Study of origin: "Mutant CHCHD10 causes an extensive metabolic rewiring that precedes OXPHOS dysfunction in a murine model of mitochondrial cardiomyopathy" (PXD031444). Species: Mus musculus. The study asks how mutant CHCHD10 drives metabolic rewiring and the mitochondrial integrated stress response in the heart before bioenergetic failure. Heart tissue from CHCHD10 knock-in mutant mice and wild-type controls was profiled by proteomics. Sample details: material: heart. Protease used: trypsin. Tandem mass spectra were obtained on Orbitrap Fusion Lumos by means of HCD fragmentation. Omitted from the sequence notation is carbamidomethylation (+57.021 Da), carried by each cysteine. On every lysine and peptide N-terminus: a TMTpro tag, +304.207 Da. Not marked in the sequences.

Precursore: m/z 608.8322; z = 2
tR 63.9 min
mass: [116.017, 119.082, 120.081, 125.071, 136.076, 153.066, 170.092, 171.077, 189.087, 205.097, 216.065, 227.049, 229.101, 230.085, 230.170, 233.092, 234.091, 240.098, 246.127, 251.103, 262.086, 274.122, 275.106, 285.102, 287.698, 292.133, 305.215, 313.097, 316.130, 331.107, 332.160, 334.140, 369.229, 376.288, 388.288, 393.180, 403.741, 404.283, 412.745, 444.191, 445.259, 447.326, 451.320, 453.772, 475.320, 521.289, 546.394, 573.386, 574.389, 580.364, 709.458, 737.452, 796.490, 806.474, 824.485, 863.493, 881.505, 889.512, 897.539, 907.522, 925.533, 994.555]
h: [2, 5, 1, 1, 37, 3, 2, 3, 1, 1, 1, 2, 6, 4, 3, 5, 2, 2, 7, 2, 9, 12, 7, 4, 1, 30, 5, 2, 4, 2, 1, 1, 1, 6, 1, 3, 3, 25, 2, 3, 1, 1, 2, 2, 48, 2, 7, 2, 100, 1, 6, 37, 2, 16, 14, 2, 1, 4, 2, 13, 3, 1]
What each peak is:
292.133	y2 +CL
393.180	y3 +T
404.283	b1 +V
475.320	b2 +A
574.389	b3 +V
737.452	b4 +Y
824.485	b5 +S
925.533	b6 +T
274.122	y2-H2O
806.474	b5-H2O
907.522	b6-H2O
376.288	a1
447.326	a2
546.394	a3
709.458	a4
796.490	a5
897.539	a6
171.077	ST-H2O internal
189.087	ST internal
233.092	YS-H2O internal
234.091	TC-CO internal
251.103	YS internal
262.086	TC internal
136.076	Imm-Y
305.215	tag ion
Shortlist:
#1 VAVYSTCL (confidence 99%)
Molecular formula: C48[13C]7H90N10[15N]2O16S; Calculated mass: 1215.6494 Da; Cleavages seen: 6 of 7; Residues whose order the peaks leave open: C7-L8